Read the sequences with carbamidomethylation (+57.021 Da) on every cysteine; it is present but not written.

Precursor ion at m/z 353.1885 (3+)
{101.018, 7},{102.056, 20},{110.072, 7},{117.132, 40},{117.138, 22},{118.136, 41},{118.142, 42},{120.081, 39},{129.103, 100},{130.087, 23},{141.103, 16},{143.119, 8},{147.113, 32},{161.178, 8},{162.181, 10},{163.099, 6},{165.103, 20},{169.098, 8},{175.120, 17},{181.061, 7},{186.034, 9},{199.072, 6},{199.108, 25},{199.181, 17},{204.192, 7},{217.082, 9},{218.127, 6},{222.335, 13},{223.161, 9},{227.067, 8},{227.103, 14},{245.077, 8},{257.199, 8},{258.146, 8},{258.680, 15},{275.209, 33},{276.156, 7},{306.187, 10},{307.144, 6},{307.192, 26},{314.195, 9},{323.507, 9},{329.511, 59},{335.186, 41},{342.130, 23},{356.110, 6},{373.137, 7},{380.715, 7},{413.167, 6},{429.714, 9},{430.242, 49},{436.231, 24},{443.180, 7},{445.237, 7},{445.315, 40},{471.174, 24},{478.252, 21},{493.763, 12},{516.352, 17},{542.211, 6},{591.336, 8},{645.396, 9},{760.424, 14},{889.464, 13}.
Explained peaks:
147.113	y1
275.209	y2
445.315	y4
223.161	y4^2
516.352	y5
258.680	y5^2
645.396	y6
760.424	y7
380.715	y7^2
889.464	y8
445.237	y8^2
493.763	y9^2
329.511	y9^3
169.098	b2
413.167	b4
542.211	b5
129.103	y1-18
130.087	y1-17
257.199	y2-18
314.195	y6-18^2
436.231	y8-18^2
141.103	a2
342.130	PED internal
373.137	DEAG internal
471.174	PEDE internal
102.056	Imm-E
Leading candidate: APEDEAGIKK
Match confidence: 0.99
Elemental formula: C45H76N12O17; Bond coverage: 8 of 9; Protein: Acyl-protein thioesterase 2 (LYPLA2, O95372); Location: 85-94; Protein's organism: Homo sapiens; Order not fixed by the main ion series: G7-I8

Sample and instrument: Sample: Homo sapiens. Sample conditions: material: bladder tissue; method: LC-MS/MS, Q Exactive HF. These are HCD spectra.